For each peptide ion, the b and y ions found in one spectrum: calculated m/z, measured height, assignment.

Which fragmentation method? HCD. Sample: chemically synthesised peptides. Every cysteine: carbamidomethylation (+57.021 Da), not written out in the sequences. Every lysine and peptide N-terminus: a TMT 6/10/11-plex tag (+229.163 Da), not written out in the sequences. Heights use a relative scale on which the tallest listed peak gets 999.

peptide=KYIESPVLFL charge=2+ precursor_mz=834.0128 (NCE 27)
#1 279.170 60 <y2+>
#2 392.254 20 <y3+>
#3 540.329 50 <b5++>
#4 588.376 30 <y5+>
#5 588.855 20 <b6++>
#6 638.389 450 <b7++>
#7 675.408 10 <y6+>
#8 694.931 999 <b8++>
#9 768.466 599 <b9++>
#10 863.576 10 <b3+>
#11 992.618 30 <b4+>
#12 1079.650 50 <b5+>
#13 1275.771 40 <b7+>
#14 1388.855 40 <b8+>

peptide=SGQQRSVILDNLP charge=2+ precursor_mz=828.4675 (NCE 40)
#1 116.071 150 <y1+>
#2 229.155 20 <y2+>
#3 317.202 40 <b1+>
#4 374.224 20 <b2+>
#5 437.241 60 <b6++>
#6 486.775 100 <b7++>
#7 502.282 50 <b3+>
#8 543.317 140 <b8++>
#9 599.859 90 <b9++>
#10 630.341 40 <b4+>
#11 657.372 999 <b10++>
#12 714.394 549 <b11++>
#13 770.936 50 <b12++>
#14 786.442 10 <b5+>
#15 972.542 30 <b7+>
#16 1085.626 40 <b8+>
#17 1198.711 10 <b9+>
#18 1313.737 120 <b10+>
#19 1339.733 10 <y12+>
#20 1427.780 60 <b11+>

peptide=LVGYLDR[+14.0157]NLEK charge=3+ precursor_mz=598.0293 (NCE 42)
#1 343.254 999 <b1+>
#2 376.276 779 <y1+>
#3 442.323 380 <b2+>
#4 451.785 709 <y5++>
#5 499.344 739 <b3+>
#6 505.318 639 <y2+>
#7 530.821 60 <b7++>
#8 565.840 40 <y7++>
#9 587.843 70 <b8++>
#10 618.402 350 <y3+>
#11 647.372 50 <y8++>
#12 662.407 659 <b4+>
#13 675.883 220 <y9++>
#14 708.906 70 <b10++>
#15 725.417 300 <y10++>
#16 732.445 460 <y4+>
#17 775.492 220 <b5+>
#18 890.518 430 <b6+>

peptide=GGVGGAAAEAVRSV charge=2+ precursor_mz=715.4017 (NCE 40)
#1 118.086 30 <y1+>
#2 205.118 160 <y2+>
#3 287.192 300 <b1+>
#4 344.213 440 <b2+>
#5 361.219 220 <y3+>
#6 443.282 440 <b3+>
#7 460.288 80 <y4+>
#8 500.303 190 <b4+>
#9 531.325 729 <y5+>
#10 557.324 310 <b5+>
#11 613.346 549 <b12++>
#12 628.362 829 <b6+>
#13 656.862 130 <b13++>
#14 660.367 60 <y6+>
#15 699.399 999 <b7+>
#16 731.405 90 <y7+>
#17 770.436 709 <b8+>
#18 802.442 100 <y8+>
#19 873.479 80 <y9+>
#20 899.478 779 <b9+>
#21 930.500 110 <y10+>
#22 970.516 599 <b10+>
#23 987.522 470 <y11+>
#24 1069.584 160 <b11+>
#25 1086.590 170 <y12+>
#26 1143.612 150 <y13+>

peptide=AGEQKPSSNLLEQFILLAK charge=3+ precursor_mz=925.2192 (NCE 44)
#1 120.081 150 <immonium F>
#2 301.207 220 <b1+>
#3 358.229 120 <b2+>
#4 376.276 529 <y1+>
#5 447.313 639 <y2+>
#6 486.798 270 <b5++>
#7 487.271 330 <b3+>
#8 535.324 30 <b6++>
#9 560.397 420 <y3+>
#10 578.840 90 <b7++>
#11 615.330 270 <b4+>
#12 622.356 130 <b8++>
#13 673.481 330 <y4+>
#14 679.377 999 <b9++>
#15 735.919 470 <b10++>
#16 786.565 100 <y5+>
#17 792.461 220 <b11++>
#18 856.983 260 <b12++>
#19 921.012 130 <b13++>
#20 933.633 60 <y6+>
#21 972.588 180 <b5+>
#22 994.546 20 <b14++>
#23 1061.692 20 <y7+>
#24 1190.735 20 <y8+>
#25 1243.705 20 <b8+>
#26 1303.819 10 <y9+>
#27 1357.748 70 <b9+>
#28 1470.832 20 <b10+>
#29 1583.916 10 <b11+>
#30 1712.958 10 <b12+>

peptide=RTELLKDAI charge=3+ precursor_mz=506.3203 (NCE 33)
#1 132.102 400 <y1+>
#2 308.684 999 <b3++>
#3 365.226 400 <b4++>
#4 421.768 200 <b5++>
#5 657.911 400 <b7++>
#6 675.424 600 <y4+>
#7 693.429 200 <b8++>
#8 788.508 200 <y5+>

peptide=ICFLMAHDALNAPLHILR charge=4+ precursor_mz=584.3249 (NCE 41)
#1 175.119 562 <y1+>
#2 269.677 425 <y4++>
#3 288.203 237 <y2+>
#4 343.254 337 <b1+>
#5 374.745 150 <y6++>
#6 401.287 462 <y3+>
#7 503.285 462 <b2+>
#8 538.346 624 <y4+>
#9 551.791 87 <b7++>
#10 609.304 999 <b8++>
#11 644.823 874 <b9++>
#12 650.353 575 <b3+>
#13 701.365 162 <b10++>
#14 748.483 587 <y6+>
#15 758.386 262 <b11++>
#16 763.437 462 <b4+>
#17 793.905 125 <b12++>
#18 819.520 87 <y7+>
#19 894.478 350 <b5+>
#20 933.563 212 <y8+>
#21 965.515 362 <b6+>
#22 1232.711 62 <y11+>

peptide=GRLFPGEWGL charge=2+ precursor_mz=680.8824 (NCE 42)
#1 132.102 237 <y1+>
#2 189.123 216 <y2+>
#3 287.192 51 <b1+>
#4 375.203 82 <y3+>
#5 400.753 82 <b5++>
#6 429.263 258 <b6++>
#7 443.293 237 <b2+>
#8 493.785 999 <b7++>
#9 556.377 103 <b3+>
#10 586.824 144 <b8++>
#11 615.335 144 <b9++>
#12 658.320 165 <y6+>
#13 703.445 175 <b4+>
#14 805.388 31 <y7+>
#15 857.519 134 <b6+>
#16 986.562 484 <b7+>
#17 1229.663 21 <b9+>

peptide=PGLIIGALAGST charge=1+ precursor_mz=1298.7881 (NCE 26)
#1 384.244 20 <b2+>
#2 497.328 160 <b3+>
#3 610.413 470 <b4+>
#4 689.383 40 <y8+>
#5 723.497 719 <b5+>
#6 780.518 250 <b6+>
#7 802.467 20 <y9+>
#8 851.555 589 <b7+>
#9 964.639 899 <b8+>
#10 1035.676 999 <b9+>
#11 1092.698 350 <b10+>
#12 1179.730 509 <b11+>

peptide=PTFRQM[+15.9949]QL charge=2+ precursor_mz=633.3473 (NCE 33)
#1 430.253 333 <b5++>
#2 503.771 666 <b6++>
#3 567.800 999 <b7++>
#4 859.499 333 <b5+>

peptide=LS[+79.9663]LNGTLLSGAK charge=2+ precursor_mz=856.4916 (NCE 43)
#1 343.254 659 <b1+>
#2 376.276 999 <y1+>
#3 447.313 190 <y2+>
#4 504.334 430 <y3+>
#5 591.366 500 <y4+>
#6 704.450 250 <y5+>
#7 817.534 120 <y6+>

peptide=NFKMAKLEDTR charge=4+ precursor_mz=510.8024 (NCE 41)
#1 175.119 150 <y1+>
#2 276.167 999 <y2+>
#3 344.213 60 <b1+>
#4 391.194 20 <y3+>
#5 424.773 50 <b3++>
#6 469.963 50 <b6+++>
#7 490.294 30 <b4++>
#8 491.282 30 <b2+>
#9 507.658 20 <b7+++>
#10 520.236 10 <y4+>
#11 525.812 30 <b5++>
#12 550.672 50 <b8+++>
#13 589.014 260 <b9+++>
#14 622.697 30 <b10+++>
#15 633.320 20 <y5+>